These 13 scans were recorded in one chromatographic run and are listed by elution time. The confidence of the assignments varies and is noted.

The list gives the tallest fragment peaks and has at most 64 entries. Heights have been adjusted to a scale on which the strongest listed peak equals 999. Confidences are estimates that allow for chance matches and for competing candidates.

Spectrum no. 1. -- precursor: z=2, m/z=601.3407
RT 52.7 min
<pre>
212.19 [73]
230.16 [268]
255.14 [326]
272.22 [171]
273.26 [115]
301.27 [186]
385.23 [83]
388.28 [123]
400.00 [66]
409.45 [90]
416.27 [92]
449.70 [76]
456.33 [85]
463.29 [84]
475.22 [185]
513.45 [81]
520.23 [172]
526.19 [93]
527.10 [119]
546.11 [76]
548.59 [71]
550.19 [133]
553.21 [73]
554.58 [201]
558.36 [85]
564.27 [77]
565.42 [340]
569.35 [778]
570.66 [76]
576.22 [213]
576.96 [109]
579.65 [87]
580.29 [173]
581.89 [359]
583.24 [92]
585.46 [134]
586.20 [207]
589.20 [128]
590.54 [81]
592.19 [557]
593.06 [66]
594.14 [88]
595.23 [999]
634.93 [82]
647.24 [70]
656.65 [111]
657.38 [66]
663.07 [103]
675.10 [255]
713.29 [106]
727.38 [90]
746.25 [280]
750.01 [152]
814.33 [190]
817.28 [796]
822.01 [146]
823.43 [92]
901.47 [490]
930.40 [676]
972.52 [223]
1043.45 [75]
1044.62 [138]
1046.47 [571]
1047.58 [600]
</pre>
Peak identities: 272.22 (y2), 301.27 (b1), 385.23 (y3), 388.28 (b2), 456.33 (y4), 475.22 (b3), 527.10 (y5), 576.22 (a4), 586.20 (b4-H2O), 592.19 (precursor-H2O++), 647.24 (a5), 657.38 (b5-H2O), 675.10 (b5), 727.38 (y7), 746.25 (b6), 814.33 (y8), 817.28 (b7), 901.47 (y9), 930.40 (b8)
Interpretation: [+229.1629]-ASSEAAALPR
Assignment confidence: 99%
Theoretical neutral mass: 1200.6665 Da | Neutral mass: 1200.667 Da

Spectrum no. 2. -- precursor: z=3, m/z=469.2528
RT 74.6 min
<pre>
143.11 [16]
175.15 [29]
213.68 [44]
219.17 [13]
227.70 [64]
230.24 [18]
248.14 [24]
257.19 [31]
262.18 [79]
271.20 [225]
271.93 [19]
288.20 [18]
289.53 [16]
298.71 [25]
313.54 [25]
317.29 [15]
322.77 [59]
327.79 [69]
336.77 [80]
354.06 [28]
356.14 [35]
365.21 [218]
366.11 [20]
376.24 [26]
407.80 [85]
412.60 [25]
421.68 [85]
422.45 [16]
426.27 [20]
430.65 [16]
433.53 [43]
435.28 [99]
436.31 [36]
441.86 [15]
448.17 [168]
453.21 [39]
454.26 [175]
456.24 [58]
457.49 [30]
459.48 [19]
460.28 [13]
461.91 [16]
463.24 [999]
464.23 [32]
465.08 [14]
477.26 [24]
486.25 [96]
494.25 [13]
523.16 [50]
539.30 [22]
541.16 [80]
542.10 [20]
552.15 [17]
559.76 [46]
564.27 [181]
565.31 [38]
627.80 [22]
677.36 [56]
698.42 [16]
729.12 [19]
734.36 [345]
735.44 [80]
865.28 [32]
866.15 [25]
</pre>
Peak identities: 175.15 (y1), 227.70 (b2++), 271.20 (b3++ or y2-NH3), 336.77 (b4++), 365.21 (b5++), 421.68 (b6++), 426.27 (a2), 435.28 (y3), 454.26 (b2), 463.24 (precursor-H2O+++), 486.25 (b7++), 559.76 (b8++), 564.27 (y4), 565.31 (y4 iso1), 677.36 (y5), 734.36 (y6), 735.44 (y6 iso1)
Interpretation: [+229.1629]-SHSMGLEFIR
Assignment confidence: 99%
Theoretical neutral mass: 1404.7387 Da | Neutral mass: 1404.737 Da

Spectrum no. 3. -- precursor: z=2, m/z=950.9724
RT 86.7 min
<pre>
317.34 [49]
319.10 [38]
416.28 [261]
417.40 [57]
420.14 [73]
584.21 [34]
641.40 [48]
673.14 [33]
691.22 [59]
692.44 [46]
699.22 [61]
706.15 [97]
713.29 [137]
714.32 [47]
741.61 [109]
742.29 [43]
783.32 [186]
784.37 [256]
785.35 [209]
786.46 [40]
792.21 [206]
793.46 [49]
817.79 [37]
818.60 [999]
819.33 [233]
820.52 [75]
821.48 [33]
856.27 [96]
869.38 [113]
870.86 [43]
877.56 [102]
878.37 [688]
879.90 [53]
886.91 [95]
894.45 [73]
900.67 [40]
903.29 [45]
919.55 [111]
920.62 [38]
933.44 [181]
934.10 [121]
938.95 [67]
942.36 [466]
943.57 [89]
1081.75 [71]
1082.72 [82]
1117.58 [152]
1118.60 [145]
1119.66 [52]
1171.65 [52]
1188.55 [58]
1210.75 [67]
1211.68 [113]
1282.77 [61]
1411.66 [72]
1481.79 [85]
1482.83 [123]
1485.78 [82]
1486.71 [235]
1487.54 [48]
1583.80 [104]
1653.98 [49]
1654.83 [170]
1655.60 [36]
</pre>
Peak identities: 317.34 (b1), 319.10 (y3), 416.28 (b2), 417.40 (b2 iso1), 420.14 (y4), 584.21 (b4), 691.22 (y7), 713.29 (b5), 714.32 (b5 iso1), 784.37 (b6), 942.36 (precursor-H2O++), 1081.75 (b9), 1117.58 (y11), 1188.55 (y12), 1210.75 (b10), 1481.79 (b13), 1485.78 (y15), 1653.98 (b15)
Interpretation: [+229.1629]-SVPAEAPEAEAEATATQ
Assignment confidence: 99%
Theoretical neutral mass: 1899.9265 Da | Neutral mass: 1899.930 Da

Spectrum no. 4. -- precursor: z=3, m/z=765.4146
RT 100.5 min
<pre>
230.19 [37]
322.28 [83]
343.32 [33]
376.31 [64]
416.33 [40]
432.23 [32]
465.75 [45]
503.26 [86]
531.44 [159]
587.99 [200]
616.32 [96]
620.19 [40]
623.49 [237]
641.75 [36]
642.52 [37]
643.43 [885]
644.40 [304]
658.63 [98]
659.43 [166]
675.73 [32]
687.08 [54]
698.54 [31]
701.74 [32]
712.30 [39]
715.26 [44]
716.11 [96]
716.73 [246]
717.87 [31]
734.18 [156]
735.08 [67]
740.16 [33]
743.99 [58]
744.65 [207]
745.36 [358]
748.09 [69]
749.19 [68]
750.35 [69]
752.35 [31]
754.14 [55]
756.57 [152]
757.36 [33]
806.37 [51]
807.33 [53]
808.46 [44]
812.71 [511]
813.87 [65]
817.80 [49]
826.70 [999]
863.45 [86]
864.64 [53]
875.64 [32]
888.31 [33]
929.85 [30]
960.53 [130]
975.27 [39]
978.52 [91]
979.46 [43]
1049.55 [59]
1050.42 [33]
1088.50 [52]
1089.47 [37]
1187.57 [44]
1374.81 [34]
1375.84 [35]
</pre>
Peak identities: 322.28 (y4++), 343.32 (b1), 376.31 (y1), 432.23 (y6++), 465.75 (b6++), 531.44 (b7++), 587.99 (b8++), 623.49 (b9++), 643.43 (y4), 644.40 (y4 iso1), 658.63 (b10++), 716.73 (b11++), 745.36 (b12++), 806.37 (y5), 826.70 (b13++), 863.45 (y6), 864.64 (y6 iso1), 978.52 (y7), 979.46 (y7 iso1), 1049.55 (y8), 1050.42 (y8 iso1)
Interpretation: [+229.1629]-IYTHGEMLAAN[+0.9840]GYPGLK[+229.1629]
Assignment confidence: 98%
Theoretical neutral mass: 2293.2182 Da | Neutral mass: 2293.222 Da

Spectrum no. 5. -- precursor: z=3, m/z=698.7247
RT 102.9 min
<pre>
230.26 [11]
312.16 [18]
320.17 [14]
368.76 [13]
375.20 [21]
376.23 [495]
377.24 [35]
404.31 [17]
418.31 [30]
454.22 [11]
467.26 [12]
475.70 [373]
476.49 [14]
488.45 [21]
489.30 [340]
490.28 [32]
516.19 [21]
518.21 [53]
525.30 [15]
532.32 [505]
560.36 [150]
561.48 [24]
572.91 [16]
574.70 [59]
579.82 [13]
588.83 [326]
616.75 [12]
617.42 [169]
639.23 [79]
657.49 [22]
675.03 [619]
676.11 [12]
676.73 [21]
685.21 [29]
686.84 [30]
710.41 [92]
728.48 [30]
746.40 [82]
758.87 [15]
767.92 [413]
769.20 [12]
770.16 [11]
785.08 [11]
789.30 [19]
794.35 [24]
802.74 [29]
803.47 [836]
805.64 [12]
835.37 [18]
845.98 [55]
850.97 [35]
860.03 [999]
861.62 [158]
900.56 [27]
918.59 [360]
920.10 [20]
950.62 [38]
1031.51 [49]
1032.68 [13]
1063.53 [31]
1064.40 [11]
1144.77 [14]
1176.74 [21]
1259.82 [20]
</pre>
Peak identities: 376.23 (y1), 377.24 (y1 iso1), 418.31 (b6++), 475.70 (b7++), 489.30 (y2), 490.28 (y2 iso1), 516.19 (y8++), 532.32 (b8++), 560.36 (y3), 561.48 (y3 iso1), 588.83 (b9++), 617.42 (b10++), 639.23 (b4), 675.03 (b11++), 710.41 (b12++), 746.40 (y5), 767.92 (b13++), 794.35 (b14-H2O++), 803.47 (b14++), 850.97 (b15-H2O++), 860.03 (b15++), 861.62 (y6), 918.59 (y7), 1031.51 (y8), 1032.68 (y8 iso1), 1063.53 (b8), 1064.40 (b8 iso1), 1176.74 (b9)
Interpretation: [+229.1629]-SHANPVDILGDADAIK[+229.1629]
Assignment confidence: 99%
Theoretical neutral mass: 2093.1523 Da | Neutral mass: 2093.152 Da

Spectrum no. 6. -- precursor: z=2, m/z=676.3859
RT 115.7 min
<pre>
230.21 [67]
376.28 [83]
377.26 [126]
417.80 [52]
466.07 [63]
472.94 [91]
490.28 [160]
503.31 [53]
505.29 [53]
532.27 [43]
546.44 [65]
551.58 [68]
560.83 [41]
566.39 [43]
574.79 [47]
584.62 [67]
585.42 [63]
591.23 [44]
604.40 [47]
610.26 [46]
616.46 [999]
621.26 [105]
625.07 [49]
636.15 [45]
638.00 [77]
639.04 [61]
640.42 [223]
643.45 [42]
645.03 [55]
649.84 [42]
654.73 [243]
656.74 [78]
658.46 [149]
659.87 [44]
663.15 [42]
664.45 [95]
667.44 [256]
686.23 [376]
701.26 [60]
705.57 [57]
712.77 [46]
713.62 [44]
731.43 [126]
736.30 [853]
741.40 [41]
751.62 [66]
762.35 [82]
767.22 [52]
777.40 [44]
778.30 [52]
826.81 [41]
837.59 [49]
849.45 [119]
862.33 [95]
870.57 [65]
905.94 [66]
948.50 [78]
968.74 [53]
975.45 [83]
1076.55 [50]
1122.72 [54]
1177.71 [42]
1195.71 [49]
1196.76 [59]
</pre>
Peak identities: 377.26 (b1), 490.28 (b2), 503.31 (y4), 616.46 (y5), 621.26 (b3), 667.44 (precursor-H2O++), 731.43 (y6), 736.30 (b4), 849.45 (b5), 862.33 (y7), 948.50 (b6), 975.45 (y8), 1076.55 (b7), 1177.71 (b8)
Interpretation: [+229.1629]-FIMN[+0.9840]LVQTR
Assignment confidence: 99%
Theoretical neutral mass: 1350.7532 Da | Neutral mass: 1350.757 Da

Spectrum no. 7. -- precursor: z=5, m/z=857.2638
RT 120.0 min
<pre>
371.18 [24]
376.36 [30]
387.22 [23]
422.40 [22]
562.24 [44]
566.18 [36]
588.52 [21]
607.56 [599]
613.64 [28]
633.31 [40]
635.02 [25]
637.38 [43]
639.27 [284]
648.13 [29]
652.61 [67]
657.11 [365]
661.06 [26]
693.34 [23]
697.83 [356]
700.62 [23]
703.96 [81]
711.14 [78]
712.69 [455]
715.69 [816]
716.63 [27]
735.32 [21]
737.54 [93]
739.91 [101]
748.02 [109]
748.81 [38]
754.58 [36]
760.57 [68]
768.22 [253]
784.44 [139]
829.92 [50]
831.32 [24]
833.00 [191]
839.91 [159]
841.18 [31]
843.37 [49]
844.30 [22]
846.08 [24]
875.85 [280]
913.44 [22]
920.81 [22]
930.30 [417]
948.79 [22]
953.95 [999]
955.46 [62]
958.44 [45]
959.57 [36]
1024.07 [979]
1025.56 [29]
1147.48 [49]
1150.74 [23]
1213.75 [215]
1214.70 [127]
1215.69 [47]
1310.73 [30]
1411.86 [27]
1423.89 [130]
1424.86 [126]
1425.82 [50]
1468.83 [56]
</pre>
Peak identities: 376.36 (y1), 422.40 (y6++), 607.56 (y10++), 633.31 (y4), 700.62 (b8++), 712.69 (y12++), 715.69 (b2), 716.63 (b2 iso1), 748.02 (y13++), 833.00 (b19+++), 875.85 (b21+++), 930.30 (b22+++), 953.95 (b23+++), 1213.75 (y10), 1214.70 (y10 iso1), 1423.89 (y12), 1424.86 (y12 iso1)
Interpretation: [+229.1629]-K[+229.1629]QTMPAFHPELVAAETSAQGAYAPIPSADPIAADK[+229.1629] picked at isotope +1
Assignment confidence: 98%
Theoretical neutral mass: 4280.2760 Da | Neutral mass: 4281.283 Da (M+1 peak)

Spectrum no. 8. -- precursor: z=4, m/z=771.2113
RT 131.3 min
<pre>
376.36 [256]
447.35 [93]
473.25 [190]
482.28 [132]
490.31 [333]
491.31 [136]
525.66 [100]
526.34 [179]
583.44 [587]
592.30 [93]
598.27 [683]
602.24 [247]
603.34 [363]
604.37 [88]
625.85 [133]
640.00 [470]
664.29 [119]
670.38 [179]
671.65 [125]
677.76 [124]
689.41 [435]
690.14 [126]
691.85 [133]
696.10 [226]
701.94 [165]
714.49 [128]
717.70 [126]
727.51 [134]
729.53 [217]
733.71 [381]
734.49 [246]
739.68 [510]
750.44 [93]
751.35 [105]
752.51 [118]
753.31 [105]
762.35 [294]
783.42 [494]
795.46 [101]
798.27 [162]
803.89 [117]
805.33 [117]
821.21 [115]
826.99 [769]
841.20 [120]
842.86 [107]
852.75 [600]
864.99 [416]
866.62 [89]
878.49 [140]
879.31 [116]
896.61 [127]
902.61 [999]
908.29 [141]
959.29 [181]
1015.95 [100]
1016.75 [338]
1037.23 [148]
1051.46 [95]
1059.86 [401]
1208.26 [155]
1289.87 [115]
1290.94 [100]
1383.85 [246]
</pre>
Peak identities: 376.36 (y1), 473.25 (y2-NH3 or b7-H2O++), 482.28 (b7++), 490.31 (y2), 491.31 (y2 iso1), 583.44 (b9++), 598.27 (b13+++), 603.34 (y3), 604.37 (y3 iso1), 640.00 (b10++), 670.38 (b4), 689.41 (b11++), 701.94 (b16+++), 739.68 (b17+++), 783.42 (b18+++), 826.99 (b19+++), 852.75 (y11++), 896.61 (b13++), 1015.95 (y14++), 1059.86 (y15++), 1289.87 (y9), 1290.94 (y9 iso1)
Interpretation: [+229.1629]-EVVIVGHSDIVGK[+229.1629]PLTLMMLNK[+229.1629] picked at isotope +1
Assignment confidence: 99%
Theoretical neutral mass: 3079.8110 Da | Neutral mass: 3080.816 Da (M+1 peak)

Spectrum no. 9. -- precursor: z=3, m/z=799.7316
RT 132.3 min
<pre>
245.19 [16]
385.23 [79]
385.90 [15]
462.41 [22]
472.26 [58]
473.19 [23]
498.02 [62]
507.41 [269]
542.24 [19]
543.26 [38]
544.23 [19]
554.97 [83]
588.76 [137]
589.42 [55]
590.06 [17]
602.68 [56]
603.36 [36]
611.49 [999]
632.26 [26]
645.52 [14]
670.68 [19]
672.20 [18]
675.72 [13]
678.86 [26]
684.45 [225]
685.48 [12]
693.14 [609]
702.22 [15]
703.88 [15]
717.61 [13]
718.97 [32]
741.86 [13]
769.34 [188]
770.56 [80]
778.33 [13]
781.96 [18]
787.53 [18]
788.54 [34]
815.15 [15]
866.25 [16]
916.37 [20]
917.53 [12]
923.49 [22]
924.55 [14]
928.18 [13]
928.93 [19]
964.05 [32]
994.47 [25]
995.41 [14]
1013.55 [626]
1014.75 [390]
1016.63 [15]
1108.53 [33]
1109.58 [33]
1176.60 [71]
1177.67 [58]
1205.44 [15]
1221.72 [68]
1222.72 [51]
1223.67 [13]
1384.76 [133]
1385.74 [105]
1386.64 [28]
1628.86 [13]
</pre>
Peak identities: 385.23 (y7++), 472.26 (y4), 473.19 (y4 iso1), 507.41 (y9++), 543.26 (y5), 554.97 (b8++), 588.76 (y10++), 611.49 (b9++), 632.26 (b3), 693.14 (b10++), 769.34 (y7), 923.49 (b6), 924.55 (b6 iso1), 994.47 (b7), 995.41 (b7 iso1), 1013.55 (y9), 1108.53 (b8), 1176.60 (y10), 1177.67 (y10 iso1), 1221.72 (b9), 1222.72 (b9 iso1), 1384.76 (b10), 1385.74 (b10 iso1), 1628.86 (b12)
Interpretation: [+229.1629]-IC[+57.0215]ESFGANLYPFPEAPAQ[+0.9840]R
Assignment confidence: 95%
Theoretical neutral mass: 2396.1674 Da | Neutral mass: 2396.173 Da

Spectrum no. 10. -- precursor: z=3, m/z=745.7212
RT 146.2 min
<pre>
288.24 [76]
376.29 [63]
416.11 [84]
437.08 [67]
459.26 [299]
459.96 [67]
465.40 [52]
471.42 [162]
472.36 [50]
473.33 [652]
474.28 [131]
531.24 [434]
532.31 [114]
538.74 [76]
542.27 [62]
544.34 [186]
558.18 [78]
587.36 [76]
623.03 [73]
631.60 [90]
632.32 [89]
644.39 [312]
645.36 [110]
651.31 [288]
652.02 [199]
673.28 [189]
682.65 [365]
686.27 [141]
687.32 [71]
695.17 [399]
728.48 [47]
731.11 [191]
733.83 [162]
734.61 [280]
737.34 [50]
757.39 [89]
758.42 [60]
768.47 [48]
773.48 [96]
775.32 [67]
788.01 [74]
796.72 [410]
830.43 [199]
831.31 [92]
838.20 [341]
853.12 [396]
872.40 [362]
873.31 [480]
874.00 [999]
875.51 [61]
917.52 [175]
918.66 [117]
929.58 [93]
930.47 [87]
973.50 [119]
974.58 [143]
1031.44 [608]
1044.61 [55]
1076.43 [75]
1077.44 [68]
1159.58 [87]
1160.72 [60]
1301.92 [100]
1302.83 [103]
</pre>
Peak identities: 288.24 (y2), 416.11 (y3), 531.24 (y4), 532.31 (y4 iso1), 538.74 (b8++), 558.18 (b3), 587.36 (b9-H2O++), 631.60 (b10++), 644.39 (y5), 645.36 (y5 iso1), 673.28 (b11-H2O++ or y12-H2O++), 682.65 (y12++ or b11++), 686.27 (b4), 687.32 (b4 iso1), 757.39 (y6), 775.32 (y14++), 796.72 (b13++), 830.43 (y15-H2O++), 853.12 (b14++), 872.40 (y7 or b6), 874.00 (y16-H2O++), 929.58 (b7), 973.50 (y8), 974.58 (b16++), 1031.44 (b17++), 1044.61 (y9), 1076.43 (b8), 1159.58 (y10), 1160.72 (y10 iso1)
Interpretation: [+229.1629]-QLSQN[+0.9840]AGFDATDILDQLR
Assignment confidence: 50%
Lower-ranked matches: [+229.1629]-Q[+0.9840]LSQNAGFDATDILDQLR, probability 25%; [+229.1629]-QLSQ[+0.9840]NAGFDATDILDQLR, probability 15%
The site of the modification is ambiguous.
Neutral mass: 2234.142 Da

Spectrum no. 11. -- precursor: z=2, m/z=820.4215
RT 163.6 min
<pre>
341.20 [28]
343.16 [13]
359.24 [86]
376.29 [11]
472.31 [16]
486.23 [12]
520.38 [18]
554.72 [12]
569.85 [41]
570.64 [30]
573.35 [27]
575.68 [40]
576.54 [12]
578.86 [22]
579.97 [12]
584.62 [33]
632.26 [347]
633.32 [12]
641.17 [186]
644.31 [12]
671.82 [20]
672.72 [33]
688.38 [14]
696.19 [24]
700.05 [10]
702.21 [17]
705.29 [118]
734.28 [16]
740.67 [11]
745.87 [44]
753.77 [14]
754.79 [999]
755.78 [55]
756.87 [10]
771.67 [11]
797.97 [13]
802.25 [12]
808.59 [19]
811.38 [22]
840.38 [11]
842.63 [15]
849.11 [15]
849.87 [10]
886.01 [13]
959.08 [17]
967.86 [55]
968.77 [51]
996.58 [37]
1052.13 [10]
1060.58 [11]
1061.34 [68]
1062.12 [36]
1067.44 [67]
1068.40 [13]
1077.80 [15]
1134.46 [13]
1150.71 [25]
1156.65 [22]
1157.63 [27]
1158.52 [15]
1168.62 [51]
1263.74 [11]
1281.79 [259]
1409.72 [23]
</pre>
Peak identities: 341.20 (y3-H2O), 359.24 (y3), 573.35 (y5), 811.38 (precursor-H2O++), 996.58 (b6), 1067.44 (b7), 1068.40 (b7 iso1), 1150.71 (b8-H2O), 1168.62 (b8), 1281.79 (b9), 1409.72 (b10)
Interpretation: [+229.1629]-GTC[+57.0215]WDFATIQVL
Assignment confidence: 99%
Theoretical neutral mass: 1638.8279 Da | Neutral mass: 1638.828 Da

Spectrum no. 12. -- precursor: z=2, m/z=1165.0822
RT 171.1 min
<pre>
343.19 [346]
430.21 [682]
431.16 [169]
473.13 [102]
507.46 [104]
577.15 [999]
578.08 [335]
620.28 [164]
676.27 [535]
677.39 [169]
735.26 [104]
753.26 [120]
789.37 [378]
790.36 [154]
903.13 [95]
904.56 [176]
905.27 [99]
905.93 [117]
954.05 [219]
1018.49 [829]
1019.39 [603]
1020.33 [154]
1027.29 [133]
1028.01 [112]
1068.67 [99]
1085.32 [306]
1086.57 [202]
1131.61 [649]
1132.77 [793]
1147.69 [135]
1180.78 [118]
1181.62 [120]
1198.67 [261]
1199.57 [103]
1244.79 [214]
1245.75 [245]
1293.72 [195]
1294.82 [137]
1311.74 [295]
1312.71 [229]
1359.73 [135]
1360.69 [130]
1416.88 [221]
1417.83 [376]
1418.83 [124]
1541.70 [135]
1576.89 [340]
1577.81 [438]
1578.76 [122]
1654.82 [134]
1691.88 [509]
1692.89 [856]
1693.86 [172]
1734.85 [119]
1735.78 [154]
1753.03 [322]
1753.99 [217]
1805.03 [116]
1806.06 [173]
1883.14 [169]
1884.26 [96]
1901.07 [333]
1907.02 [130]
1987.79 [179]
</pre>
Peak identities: 343.19 (y3), 430.21 (y4), 431.16 (y4 iso1), 577.15 (y5), 578.08 (y5 iso1), 620.28 (b5-H2O), 676.27 (y6), 677.39 (y6 iso1), 735.26 (b6-H2O), 753.26 (b6), 789.37 (y7), 790.36 (y7 iso1), 903.13 (y16++), 904.56 (y8), 1018.49 (y9), 1019.39 (y9 iso1), 1027.29 (y18++), 1085.32 (b9), 1131.61 (y10), 1198.67 (b10), 1199.57 (b10 iso1), 1244.79 (y11), 1293.72 (b11-H2O), 1294.82 (b11-H2O iso1), 1311.74 (b11), 1312.71 (b11 iso1), 1359.73 (y12), 1360.69 (y12 iso1), 1416.88 (y13), 1576.89 (y14), 1691.88 (y15), 1734.85 (b15-H2O), 1735.78 (b15-NH3), 1753.03 (b15), 1753.99 (b15 iso1), 1805.03 (y16)
Interpretation: YLFTLDC[+57.0215]GDIINDLVFSPAR
Assignment confidence: 99%
Theoretical neutral mass: 2328.1460 Da | Neutral mass: 2328.150 Da

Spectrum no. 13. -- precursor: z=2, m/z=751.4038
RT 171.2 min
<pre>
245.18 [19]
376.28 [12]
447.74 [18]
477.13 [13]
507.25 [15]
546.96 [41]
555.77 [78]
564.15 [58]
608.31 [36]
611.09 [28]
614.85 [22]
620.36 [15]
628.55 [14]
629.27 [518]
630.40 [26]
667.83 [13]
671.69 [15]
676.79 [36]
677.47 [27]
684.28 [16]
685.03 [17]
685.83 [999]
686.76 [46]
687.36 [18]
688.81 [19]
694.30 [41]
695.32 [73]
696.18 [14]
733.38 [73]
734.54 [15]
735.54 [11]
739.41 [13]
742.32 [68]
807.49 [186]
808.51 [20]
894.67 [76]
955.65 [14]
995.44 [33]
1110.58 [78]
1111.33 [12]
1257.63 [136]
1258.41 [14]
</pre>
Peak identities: 245.18 (y2), 507.25 (y4), 608.31 (y5), 694.30 (b4), 695.32 (y6), 696.18 (y6 iso1), 742.32 (precursor-H2O++), 807.49 (b5), 894.67 (b6), 995.44 (b7), 1110.58 (b8), 1257.63 (b9)
Interpretation: [+229.1629]-Q[+0.9840]STFLSTDFLL
Assignment confidence: 98%
Theoretical neutral mass: 1500.7915 Da | Neutral mass: 1500.793 Da

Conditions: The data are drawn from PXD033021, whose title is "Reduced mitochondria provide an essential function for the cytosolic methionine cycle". Taxon: Paratrimastix pyriformis. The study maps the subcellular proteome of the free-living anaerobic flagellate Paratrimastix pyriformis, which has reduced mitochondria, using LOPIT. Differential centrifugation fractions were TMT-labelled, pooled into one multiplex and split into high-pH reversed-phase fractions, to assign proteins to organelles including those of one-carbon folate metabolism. Sample details: material: cells; tmt channels: differential centrifugation subcellular fractions (LOPIT). Proteins were cut into peptides with trypsin. Run on Orbitrap Fusion, fragmented with CID. Fragment m/z values are accurate only to about 0.5.